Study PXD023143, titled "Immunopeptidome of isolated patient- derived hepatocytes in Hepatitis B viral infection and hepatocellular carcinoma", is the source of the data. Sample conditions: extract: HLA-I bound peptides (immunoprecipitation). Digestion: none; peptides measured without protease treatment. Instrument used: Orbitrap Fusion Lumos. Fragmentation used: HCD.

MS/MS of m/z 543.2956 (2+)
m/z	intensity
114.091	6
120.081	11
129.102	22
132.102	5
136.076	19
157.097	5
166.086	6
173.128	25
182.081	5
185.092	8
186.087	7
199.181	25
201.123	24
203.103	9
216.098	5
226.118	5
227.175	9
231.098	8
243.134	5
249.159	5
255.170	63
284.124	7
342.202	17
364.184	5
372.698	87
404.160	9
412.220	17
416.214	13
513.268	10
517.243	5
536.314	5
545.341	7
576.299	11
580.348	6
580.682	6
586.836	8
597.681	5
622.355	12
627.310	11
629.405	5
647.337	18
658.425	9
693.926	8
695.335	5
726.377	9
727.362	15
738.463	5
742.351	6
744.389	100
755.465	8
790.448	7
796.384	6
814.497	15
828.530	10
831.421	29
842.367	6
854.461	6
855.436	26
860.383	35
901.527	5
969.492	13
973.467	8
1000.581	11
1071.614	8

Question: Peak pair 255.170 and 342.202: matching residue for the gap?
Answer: Difference 87.032, in line with serine (S) (residue mass 87.032).

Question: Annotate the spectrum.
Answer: a1 at 114.091, int(SP-CO) at 157.097, int(LS-CO) at 173.128, int(SP) at 185.092, int(LS) at 201.123, int(TN) at 216.098, a2 at 227.175, b2 at 255.170, int(PAD) at 284.124, b3 at 342.202, y7-NH3 2+ at 364.184, y7 2+ at 372.698, int(PADK) at 412.220, y8 2+ at 416.214, int(PADKT) at 513.268, y5 at 576.299, int(PADKTN) at 627.310, y6 at 647.337, y7-H2O at 726.377, y7-NH3 at 727.362, y7 at 744.389, y8 at 831.421, b8 at 854.461

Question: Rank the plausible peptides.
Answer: (ac)-VLSPADKTNV
How sure: 0.99
Another precursor seems to contribute: LLDEVLHTM(ox), 2+, precursor 543.78. Ions: y3 at 404.160, y4 at 517.243, y7 at 860.383, y8 at 973.467